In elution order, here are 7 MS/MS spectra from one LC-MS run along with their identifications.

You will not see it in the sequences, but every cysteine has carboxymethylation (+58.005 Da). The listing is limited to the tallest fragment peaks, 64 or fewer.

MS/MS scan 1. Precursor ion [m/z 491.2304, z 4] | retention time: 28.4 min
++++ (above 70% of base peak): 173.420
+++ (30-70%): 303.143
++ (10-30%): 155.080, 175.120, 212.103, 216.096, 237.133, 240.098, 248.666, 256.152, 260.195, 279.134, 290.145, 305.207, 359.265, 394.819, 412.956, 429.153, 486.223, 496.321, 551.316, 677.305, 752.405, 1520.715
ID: [-17.0265]-QQTQHAVEGDCDIHVLK, 90%
Mods: cyclisation to pyroglutamate on the N-terminus
Annotation:
a2+	212.10
b2+	240.10
y4++	248.67
y2+	260.20
y5++	305.21
y3+	359.27
y4+	496.32
b6+	677.31

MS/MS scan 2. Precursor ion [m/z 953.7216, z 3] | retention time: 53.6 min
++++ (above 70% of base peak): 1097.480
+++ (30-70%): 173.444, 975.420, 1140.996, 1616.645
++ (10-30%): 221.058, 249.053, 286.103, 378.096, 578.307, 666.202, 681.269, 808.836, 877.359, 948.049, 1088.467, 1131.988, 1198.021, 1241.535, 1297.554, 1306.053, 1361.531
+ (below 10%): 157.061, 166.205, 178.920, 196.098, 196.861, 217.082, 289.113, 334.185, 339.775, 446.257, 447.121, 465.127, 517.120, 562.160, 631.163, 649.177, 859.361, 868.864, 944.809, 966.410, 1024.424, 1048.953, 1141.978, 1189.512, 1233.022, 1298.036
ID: SCESNSPFPVHPGTPECCTHEGLEK, 90%
Mods: only the fixed ones
Annotation:
int. ES	217.08
a2+	221.06
b2+	249.05
int. SNS	289.11
int. PVH	334.19
b3+	378.10
y4+	446.26
b4-H2O+	447.12
b4+	465.13
int. PFPVH	578.31
b6-NH3+	649.18
b6+	666.20
y11++	681.27
y14++	808.84
y15++	877.36
parent-NH3+++	948.05
y17-H2O++	966.41
y17++	975.42
y18++	1048.95
y19-H2O++	1088.47
y19++	1097.48
y20-H2O++	1131.99
y20++	1141.00
y21-NH3++	1189.51
y21++	1198.02
y22-NH3++	1233.02
y22++	1241.54
y23++	1306.05
y11+	1361.53
y14+	1616.65

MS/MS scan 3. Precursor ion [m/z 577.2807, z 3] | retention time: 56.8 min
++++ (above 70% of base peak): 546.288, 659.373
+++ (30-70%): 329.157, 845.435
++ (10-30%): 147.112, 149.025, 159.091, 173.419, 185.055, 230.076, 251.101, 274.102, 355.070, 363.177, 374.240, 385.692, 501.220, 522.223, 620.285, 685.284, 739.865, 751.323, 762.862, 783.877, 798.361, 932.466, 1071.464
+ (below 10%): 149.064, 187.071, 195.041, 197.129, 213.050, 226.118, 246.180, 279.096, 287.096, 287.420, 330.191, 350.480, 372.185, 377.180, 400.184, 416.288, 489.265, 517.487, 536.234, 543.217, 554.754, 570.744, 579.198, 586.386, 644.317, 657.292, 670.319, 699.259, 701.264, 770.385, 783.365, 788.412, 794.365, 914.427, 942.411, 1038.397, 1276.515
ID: YDKDYLSGELGDNLK, 99%
Mods: none
Annotation:
y1+	147.11
int. GE	187.07
int. DN	230.08
a2+	251.10
int. SGE	274.10
b2+	279.10
int. GDN	287.10
y6++	330.19
y3+	374.24
int. LGDN	400.18
y4+	489.27
b4+	522.22
b9++	536.23
y5+	546.29
a5+	657.29
y6+	659.37
b5+	685.28
b14-H2O++	783.37
y14++	783.88
y7+	788.41
b6+	798.36
y8+	845.44
a8+	914.43
y9+	932.47
b8+	942.41
b9+	1071.46

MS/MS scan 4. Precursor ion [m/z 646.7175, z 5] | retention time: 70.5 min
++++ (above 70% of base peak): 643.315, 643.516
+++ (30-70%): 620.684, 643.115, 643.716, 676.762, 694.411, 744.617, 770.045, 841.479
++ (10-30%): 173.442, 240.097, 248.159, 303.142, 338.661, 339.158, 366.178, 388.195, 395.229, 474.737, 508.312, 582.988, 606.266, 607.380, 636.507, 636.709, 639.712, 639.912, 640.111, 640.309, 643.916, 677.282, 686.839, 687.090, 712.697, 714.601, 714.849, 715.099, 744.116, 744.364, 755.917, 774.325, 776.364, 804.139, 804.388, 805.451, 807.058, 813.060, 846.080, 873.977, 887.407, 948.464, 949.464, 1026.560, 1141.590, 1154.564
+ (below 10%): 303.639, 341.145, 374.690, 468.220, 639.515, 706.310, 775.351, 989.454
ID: QQTQHAVEGDCDIHVLKQDGQFSVLFTK, 99%
Mods: only the fixed ones
Annotation:
b2-NH3+	240.10
y2+	248.16
b5-H2O++	303.14
b6-H2O++	338.66
b3-NH3+	341.15
int. DIH	366.18
b7-H2O++	388.20
y3+	395.23
b4-H2O+	468.22
y4+	508.31
y15+++	582.99
b5-NH3+	606.27
y5+	607.38
y16+++	620.68
parent-H2O^5	643.12
parent-NH3^5	643.32
parent-NH3^5 isotope	643.52
parent-NH3^5 2nd isotope	643.72
parent-NH3^5 3rd isotope	643.92
b12-H2O++	676.76
y6+	694.41
y18+++	712.70
y13++	755.92
y20+++	770.05
b7-NH3+	776.36
y14++	805.45
y21+++	813.06
y7+	841.48
y22+++	846.08
y15++	873.98
y9+	1026.56
y10+	1141.59
y20++	1154.56

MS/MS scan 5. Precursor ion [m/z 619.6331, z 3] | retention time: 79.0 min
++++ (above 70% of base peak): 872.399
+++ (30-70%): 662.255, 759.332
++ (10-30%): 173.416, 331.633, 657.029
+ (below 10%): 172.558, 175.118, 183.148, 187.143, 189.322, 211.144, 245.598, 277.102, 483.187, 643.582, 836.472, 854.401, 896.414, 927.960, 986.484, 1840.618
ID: THEDLYIIPIPNCDR, 90%
Mods: only the fixed ones
Annotation:
y1+	175.12
int. IP-CO	183.15
int. IP	211.14
y5++	331.63
b4+	483.19
y5+	662.26
b6+	759.33
b7-H2O+	854.40
b7+	872.40

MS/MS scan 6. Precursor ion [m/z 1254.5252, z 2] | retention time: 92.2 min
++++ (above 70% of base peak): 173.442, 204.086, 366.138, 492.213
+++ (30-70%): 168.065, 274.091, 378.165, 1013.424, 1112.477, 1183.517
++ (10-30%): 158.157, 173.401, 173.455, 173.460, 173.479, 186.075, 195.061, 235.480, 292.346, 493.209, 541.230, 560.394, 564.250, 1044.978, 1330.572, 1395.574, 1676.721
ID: VYDYYETDEFAVAEYSAPCSK, 90%
Mods: only the fixed ones
Annotation:
b3+	378.17
y4+	492.21
b4+	541.23
y9+	1013.42
y10+	1112.48
y11+	1183.52
y12+	1330.57

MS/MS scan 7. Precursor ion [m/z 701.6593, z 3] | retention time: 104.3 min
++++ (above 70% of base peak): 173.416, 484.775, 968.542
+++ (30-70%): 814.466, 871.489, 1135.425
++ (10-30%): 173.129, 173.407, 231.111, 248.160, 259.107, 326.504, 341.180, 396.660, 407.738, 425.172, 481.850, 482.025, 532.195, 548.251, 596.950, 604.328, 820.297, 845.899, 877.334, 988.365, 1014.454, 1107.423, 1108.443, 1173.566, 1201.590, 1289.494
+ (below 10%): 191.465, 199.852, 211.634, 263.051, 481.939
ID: [-17.0265]-QFGPYCGHGFPGPLNIETK, 90%
Mods: cyclisation to pyroglutamate on the N-terminus
Annotation:
a2+	231.11
y2+	248.16
b2+	259.11
y7++	407.74
y9++	484.78
y5+	604.33
y7+	814.47
y15++	845.90
y8+	871.49
y9+	968.54
b9+	988.37
b10+	1135.43
b12+	1289.49

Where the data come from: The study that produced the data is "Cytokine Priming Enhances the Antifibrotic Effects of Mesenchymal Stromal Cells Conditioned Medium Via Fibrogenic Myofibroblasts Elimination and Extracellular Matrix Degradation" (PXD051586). This sample is of Homo sapiens origin. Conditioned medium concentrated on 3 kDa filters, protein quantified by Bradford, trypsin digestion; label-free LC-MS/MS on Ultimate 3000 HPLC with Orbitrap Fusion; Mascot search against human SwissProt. Sample details: strain: adipose-derived mesenchymal stromal cells; material: conditioned medium; treatment: none (resting); extract: proteins retained on 3 kDa filter. Cleaved with trypsin. MS used: Orbitrap Fusion.